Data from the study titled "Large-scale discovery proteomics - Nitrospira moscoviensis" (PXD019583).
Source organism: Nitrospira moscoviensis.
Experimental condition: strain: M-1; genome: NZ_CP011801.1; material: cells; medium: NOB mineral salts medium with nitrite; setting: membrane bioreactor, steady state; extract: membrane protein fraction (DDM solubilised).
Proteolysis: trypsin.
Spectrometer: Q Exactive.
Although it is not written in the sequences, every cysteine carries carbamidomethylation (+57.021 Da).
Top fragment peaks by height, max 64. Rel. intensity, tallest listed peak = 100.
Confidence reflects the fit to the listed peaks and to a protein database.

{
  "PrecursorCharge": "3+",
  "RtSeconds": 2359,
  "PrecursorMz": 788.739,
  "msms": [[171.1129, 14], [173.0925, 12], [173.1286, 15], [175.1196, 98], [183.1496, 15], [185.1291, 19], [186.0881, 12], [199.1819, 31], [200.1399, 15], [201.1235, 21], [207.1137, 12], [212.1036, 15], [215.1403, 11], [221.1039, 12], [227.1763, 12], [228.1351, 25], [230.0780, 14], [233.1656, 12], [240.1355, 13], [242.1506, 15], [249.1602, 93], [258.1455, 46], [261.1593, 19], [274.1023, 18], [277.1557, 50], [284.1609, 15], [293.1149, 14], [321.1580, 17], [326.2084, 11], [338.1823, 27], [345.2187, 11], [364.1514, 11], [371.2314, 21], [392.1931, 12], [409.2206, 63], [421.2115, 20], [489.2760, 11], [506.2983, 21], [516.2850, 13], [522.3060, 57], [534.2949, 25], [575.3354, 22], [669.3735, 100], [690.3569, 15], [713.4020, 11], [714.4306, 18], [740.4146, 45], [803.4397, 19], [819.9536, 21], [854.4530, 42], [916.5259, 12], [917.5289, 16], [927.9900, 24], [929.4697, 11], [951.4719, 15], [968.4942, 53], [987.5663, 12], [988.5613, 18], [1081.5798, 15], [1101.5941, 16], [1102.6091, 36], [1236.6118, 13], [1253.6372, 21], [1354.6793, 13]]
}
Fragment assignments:
int. GI	171.1129
int. AT	173.0925
int. LS-CO	173.1286
y1	175.1196
int. IA	185.1291
int. NA	186.0881
int. IL-CO	199.1819
int. LN-CO	200.1399
int. LS	201.1235
int. IL	227.1763
int. LN	228.1351
int. FI-CO	233.1656
int. LSG-H2O	240.1355
a2	249.1602
int. LSG	258.1455
int. FI	261.1593
int. TGD	274.1023
b2	277.1557
int. YE	293.1149
y2-NH3	321.1580
y2	338.1823
int. YEA	364.1514
int. LSGI	371.2314
y3-NH3	392.1931
y3	409.2206
b4	421.2115
a5	506.2983
b5-H2O	516.2850
y4	522.3060
b5	534.2949
y5	669.3735
y6	740.4146
y7	854.4530
y8-NH3	951.4719
y8	968.4942
y9	1081.5798
y11-NH3	1236.6118
y11	1253.6372
y12	1354.6793
Best candidate: YLSGILYEATGDLNNAFIAYR - very strong, 99%
Mods: none | Formula: C109H162N26O33 | Monoisotopic mass: 2363.1798 Da | Matched intensity: 74% | Cleavages seen: 14 of 20 | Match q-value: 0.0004 | Neutral mass: 2363.195 Da